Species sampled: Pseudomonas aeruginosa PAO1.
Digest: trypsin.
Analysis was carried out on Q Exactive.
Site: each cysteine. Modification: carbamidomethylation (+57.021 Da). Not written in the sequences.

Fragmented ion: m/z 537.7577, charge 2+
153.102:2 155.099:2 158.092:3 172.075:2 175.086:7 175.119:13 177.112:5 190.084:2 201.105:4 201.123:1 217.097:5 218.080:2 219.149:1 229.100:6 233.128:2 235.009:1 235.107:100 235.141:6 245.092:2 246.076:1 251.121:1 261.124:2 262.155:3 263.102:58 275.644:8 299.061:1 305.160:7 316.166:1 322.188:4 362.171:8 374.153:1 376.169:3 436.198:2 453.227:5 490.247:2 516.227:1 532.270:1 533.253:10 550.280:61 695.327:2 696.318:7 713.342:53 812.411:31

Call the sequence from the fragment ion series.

Converting the precursor at m/z 537.7577 (2+) to neutral mass gives 1073.501 Da.

The y series goes from the C-terminus, and its starting value is water plus a proton (19.018):
y1 175.119: +156.101 = R
y2 322.188: +147.069 = F
y3 453.227: +131.039 = M
y4 550.280: +97.053 = P
y5 713.342: +163.062 = Y
y6 812.411: +99.069 = V
Difference between MH+ and the last y ion: 262.10 = a gap that may be D + F, or M + M (this step gives no order)

From the N-terminus, the b series, with one proton (1.007) as its origin:
b2 263.102: +262.095 = a gap that may be D + F, or M + M (this step gives no order)
b3 362.171: +99.069 = V

These steps get as far as (262.095 Da)VYPMFR, leaving the gaps open.

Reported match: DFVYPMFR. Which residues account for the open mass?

262.095 Da is DF, whose residues add up to 262.095.
Its calculated mass is 1073.500 Da, and the precursor gives 1073.501.

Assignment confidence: firm, 99%
Assigned peaks: {"175.12": "y1", "322.19": "y2", "453.23": "y3", "550.28": "y4", "275.64": "y4^2+", "713.34": "y5", "812.41": "y6", "263.10": "b2", "362.17": "b3", "158.09": "y1-17", "305.16": "y2-17", "436.20": "y3-17", "532.27": "y4-18", "533.25": "y4-17", "696.32": "y5-17", "245.09": "b2-18", "235.11": "a2", "201.11": "internal-PM-28", "229.10": "internal-PM", "233.13": "internal-YP-28", "261.12": "internal-YP", "376.17": "internal-PMF"}